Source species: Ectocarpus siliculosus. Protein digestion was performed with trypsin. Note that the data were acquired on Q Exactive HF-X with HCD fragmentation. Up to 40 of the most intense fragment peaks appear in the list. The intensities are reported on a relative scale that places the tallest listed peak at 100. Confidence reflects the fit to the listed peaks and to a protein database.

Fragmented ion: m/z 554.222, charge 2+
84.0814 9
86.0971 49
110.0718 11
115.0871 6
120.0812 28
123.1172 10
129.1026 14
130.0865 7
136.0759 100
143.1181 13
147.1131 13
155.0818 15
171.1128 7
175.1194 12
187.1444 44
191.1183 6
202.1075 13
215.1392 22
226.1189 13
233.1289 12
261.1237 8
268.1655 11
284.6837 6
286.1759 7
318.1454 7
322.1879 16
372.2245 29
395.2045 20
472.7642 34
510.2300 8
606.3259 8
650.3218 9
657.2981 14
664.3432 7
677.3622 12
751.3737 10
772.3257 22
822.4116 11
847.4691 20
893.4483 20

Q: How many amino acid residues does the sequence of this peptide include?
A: It has 9 residues.

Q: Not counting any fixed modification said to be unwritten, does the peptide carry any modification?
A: Modifications to report: none.

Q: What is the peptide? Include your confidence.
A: DGYDFDGYR
Probability correct: 0.99
Other contenders: none

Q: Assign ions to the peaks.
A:
imm. F	120.0812
imm. Y	136.0759
y1	175.1194
y3	395.2045
y4	510.2300
y5	657.2981
y6	772.3257
Probably mixed in: YPGLASFPQK (2+, m/z 554.30): y1 147.1131, b2 261.1237, b3 318.1454, y3 372.2245, y5 606.3259, y6 677.3622, y8 847.4691